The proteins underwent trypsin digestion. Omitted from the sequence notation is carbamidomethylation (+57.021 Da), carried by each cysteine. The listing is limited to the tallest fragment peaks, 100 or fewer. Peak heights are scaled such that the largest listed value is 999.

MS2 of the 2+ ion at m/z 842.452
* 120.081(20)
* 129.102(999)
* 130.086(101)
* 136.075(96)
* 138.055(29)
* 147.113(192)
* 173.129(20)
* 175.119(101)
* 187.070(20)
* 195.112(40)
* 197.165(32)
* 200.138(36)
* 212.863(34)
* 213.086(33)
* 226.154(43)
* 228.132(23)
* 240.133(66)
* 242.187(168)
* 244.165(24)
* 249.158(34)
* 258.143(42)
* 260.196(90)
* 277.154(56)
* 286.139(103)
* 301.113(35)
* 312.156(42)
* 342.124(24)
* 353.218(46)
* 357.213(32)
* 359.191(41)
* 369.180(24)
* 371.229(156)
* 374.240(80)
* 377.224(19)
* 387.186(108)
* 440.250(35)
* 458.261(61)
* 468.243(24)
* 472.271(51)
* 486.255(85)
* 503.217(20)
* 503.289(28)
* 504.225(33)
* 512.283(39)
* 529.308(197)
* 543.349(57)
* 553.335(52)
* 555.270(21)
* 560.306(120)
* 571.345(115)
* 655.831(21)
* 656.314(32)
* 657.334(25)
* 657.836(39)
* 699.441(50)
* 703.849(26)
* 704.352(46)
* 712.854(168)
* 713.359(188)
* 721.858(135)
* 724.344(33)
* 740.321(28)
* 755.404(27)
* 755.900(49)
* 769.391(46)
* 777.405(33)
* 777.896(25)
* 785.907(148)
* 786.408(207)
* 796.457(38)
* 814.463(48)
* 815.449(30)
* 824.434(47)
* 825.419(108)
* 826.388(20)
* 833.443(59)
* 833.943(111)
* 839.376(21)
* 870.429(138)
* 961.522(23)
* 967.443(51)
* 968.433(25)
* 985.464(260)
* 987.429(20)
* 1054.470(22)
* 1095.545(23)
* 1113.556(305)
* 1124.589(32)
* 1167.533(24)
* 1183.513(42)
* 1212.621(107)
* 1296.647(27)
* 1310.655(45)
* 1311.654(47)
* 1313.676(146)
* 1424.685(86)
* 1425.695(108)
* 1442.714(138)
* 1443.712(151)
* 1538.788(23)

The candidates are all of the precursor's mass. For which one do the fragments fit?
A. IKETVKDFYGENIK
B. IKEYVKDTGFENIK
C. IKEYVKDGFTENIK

IKETVKDFYGENIK, option A. Match counts for b and y ions: 27 for A, 16 for B and 16 for C.

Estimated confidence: 0.99
Fragment assignments: 129.102 = y1-18; 1113.556 = y9; 985.464 = y8; 786.408 = y13(2+) iso1; 147.113 = y1; 713.359 = y12-17(2+); 242.187 = b2; 712.854 = b12(2+); 371.229 = b3; 1443.712 = y12 iso1; 785.907 = y13(2+); 1313.676 = y11; 1442.714 = y12; 870.429 = y7; 721.858 = y12(2+); 560.306 = y5; 571.345 = b5; 833.943 = p-17(2+); 1425.695 = y12-17; 1212.621 = y10; 130.086 = y1-17; 136.075 = Imm-Y; 260.196 = y2; 1424.685 = b12; 486.255 = y4-17; 374.240 = y3; 240.133 = internal-KE-18; 458.261 = internal-KETV; 833.443 = p-18(2+); 543.349 = a5; 553.335 = b5-18; 472.271 = b4; 967.443 = y8-18; 699.441 = b6; 814.463 = b7; 1311.654 = b11 iso1; 353.218 = b3-18; 704.352 = b12-17(2+); 769.391 = b13(2+); 1310.655 = b11; 258.143 = internal-KE; 359.191 = internal-KET; 657.836 = y11(2+) iso1; 796.457 = b7-18; 200.138 = internal-NI-28; 301.113 = internal-GEN; 777.405 = y13-17(2+); 357.213 = y3-17; 1124.589 = b9; 503.289 = y4; 1296.647 = y11-17; 703.849 = b12-18(2+); 657.334 = y11(2+); 968.433 = y8-17; 228.132 = internal-NI; 961.522 = b8; 1095.545 = y9-18; 655.831 = b11(2+); 120.081 = Imm-F; 187.070 = internal-GE